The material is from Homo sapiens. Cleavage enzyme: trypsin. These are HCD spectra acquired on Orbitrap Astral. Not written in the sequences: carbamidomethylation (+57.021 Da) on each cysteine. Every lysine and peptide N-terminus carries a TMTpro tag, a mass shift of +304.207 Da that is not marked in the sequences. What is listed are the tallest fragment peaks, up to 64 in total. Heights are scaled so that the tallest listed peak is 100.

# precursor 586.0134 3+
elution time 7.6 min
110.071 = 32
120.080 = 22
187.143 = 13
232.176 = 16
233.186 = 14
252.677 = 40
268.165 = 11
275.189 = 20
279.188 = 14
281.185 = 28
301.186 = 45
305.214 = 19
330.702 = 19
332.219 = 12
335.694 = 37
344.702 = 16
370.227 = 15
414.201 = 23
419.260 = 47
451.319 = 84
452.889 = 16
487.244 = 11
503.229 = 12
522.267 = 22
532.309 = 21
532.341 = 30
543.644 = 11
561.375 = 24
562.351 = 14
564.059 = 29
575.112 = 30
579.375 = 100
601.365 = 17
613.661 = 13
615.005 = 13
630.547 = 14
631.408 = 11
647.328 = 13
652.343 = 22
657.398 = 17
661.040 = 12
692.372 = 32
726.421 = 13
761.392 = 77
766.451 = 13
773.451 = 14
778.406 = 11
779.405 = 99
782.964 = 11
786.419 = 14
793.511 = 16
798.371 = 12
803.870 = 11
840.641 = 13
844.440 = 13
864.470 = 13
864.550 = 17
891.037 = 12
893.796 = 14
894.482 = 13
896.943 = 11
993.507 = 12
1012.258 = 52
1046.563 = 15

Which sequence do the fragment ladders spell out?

The precursor appears at m/z 586.0134 with charge 3+; its neutral mass is 1755.018 Da.

y ladder (C-terminus first), start = water + proton (19.018):
y1 451.319: +432.301 = K(+304.21)
y2 579.375: +128.056 = Q
y4 793.511: +214.136 = perhaps L/I + T (order unknown)
y5 864.550: +71.039 = A
Remainder from the last y ion to MH+: 891.48 = an open gap

b series, read from the N-terminus, starting from a proton (1.007):
b1 419.260: +418.253 = N with the terminal +304.21
b2 532.341: +113.081 = L/I
b3 692.372: +160.031 = C(+57.02)
b4 779.405: +87.033 = S

Between the cleavages of b 779.405 and y 864.550, by the precursor mass: 113.08 = L/I

These steps get as far as NLCSLA(214.136 Da)QK, leaving the gaps open. Read L as L or I.

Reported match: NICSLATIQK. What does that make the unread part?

- TI: calculated 214.132, observed 214.136
Whole peptide: calculated 1755.021 Da, measured 1755.018.

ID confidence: near certain, 99%
Peaks accounted for:
| m/z | ion |
|---|---|
| 305.214 | whole tag |
| 419.260 | b1 |
| 451.319 | y1 |
| 532.341 | b2 |
| 562.351 | y2-NH3 |
| 579.375 | y2 |
| 692.372 | b3 |
| 761.392 | b4-H2O |
| 779.405 | b4 |
| 793.511 | y4 |
| 864.550 | y5 |
| 1046.563 | b7-H2O |